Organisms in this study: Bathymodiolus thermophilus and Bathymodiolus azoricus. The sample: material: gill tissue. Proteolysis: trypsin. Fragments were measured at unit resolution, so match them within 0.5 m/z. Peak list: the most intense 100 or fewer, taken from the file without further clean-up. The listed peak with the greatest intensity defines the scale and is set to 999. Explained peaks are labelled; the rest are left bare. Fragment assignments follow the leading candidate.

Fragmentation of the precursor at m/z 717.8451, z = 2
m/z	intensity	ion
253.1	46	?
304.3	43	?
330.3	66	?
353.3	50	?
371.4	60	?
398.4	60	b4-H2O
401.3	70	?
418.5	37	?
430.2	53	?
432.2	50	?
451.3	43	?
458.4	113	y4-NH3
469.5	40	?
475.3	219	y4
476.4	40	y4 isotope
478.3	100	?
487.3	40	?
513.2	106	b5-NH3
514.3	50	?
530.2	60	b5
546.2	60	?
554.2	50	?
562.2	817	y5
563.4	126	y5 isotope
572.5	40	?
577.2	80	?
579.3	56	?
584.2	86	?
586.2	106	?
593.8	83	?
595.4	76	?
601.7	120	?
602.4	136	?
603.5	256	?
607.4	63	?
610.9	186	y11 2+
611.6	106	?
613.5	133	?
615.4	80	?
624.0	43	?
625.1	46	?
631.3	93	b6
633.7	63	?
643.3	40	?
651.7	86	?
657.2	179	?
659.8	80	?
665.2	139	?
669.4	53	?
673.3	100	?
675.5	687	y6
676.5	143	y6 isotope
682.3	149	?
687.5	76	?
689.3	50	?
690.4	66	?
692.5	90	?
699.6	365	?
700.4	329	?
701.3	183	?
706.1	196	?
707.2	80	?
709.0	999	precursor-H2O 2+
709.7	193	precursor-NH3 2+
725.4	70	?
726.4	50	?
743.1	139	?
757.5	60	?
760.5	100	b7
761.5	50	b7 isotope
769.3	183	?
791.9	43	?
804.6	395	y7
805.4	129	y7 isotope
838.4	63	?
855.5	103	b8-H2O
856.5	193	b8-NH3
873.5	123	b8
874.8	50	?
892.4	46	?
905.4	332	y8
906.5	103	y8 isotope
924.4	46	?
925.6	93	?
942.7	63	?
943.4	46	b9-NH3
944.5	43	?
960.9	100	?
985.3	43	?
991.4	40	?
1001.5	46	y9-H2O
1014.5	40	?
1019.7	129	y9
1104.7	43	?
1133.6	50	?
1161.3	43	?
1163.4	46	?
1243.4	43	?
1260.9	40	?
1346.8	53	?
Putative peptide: VDSNNTELSSNVR
Assignment confidence: secure
Modified residues: none
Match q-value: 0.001